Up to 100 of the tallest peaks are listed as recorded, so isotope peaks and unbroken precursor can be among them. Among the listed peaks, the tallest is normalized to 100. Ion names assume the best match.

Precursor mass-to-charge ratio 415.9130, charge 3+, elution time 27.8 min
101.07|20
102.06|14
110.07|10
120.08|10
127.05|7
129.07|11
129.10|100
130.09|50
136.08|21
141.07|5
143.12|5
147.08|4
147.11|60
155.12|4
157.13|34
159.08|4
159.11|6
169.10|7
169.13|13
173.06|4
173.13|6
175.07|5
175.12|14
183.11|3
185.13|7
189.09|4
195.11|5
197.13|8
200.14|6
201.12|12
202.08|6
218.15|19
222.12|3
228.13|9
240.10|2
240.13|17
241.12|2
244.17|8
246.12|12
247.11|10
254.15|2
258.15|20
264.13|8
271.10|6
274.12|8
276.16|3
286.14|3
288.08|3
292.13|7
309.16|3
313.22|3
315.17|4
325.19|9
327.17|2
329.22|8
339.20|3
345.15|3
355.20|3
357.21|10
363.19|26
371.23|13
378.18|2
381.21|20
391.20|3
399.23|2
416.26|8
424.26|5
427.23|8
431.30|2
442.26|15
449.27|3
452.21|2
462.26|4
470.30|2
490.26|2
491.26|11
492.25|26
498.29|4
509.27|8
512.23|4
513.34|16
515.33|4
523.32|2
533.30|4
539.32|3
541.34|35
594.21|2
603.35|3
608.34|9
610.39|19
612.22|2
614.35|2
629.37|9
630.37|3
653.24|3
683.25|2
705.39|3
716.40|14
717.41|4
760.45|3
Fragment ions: 101.07 imm(Q); 102.06 imm(E); 129.10 y1-H2O; 130.09 y1-NH3; 136.08 imm(Y); 147.11 y1; 157.13 a2; 185.13 b2; 200.14 y2-H2O; 201.12 y2-NH3; 218.15 y2; 313.22 b3; 325.19 internal-PVQ; 339.20 internal-KEV-H2O; 357.21 internal-KEV; 381.21 y3; 391.20 internal-VQY; 424.26 b4-H2O; 442.26 b4; 470.30 internal-IKEV; 491.26 y4-H2O; 492.25 y4-NH3; 509.27 y4; 513.34 a5; 523.32 b5-H2O; 541.34 b5; 608.34 y5; 705.39 y6
Candidate: AIKEVPVQYAK
Confidence in the match: 99%
Other contenders: nothing close
Modifications: none
Chemical formula: C58H96N14O16
Monoisotopic mass: 1244.7129 Da
Share of listed intensity explained: 54%
Protein: Ferritin (HMPREF9195_01445, A0AA87NSR1)
Protein positions: 72-82
Order taken from the database: A1-I2

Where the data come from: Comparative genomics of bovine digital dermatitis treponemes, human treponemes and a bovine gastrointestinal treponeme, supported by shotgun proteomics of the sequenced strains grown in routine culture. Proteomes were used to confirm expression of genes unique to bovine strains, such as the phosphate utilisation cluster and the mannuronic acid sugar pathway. Sample conditions: material: cell pellet. The peptides result from digestion with trypsin. Instrument: Q Exactive.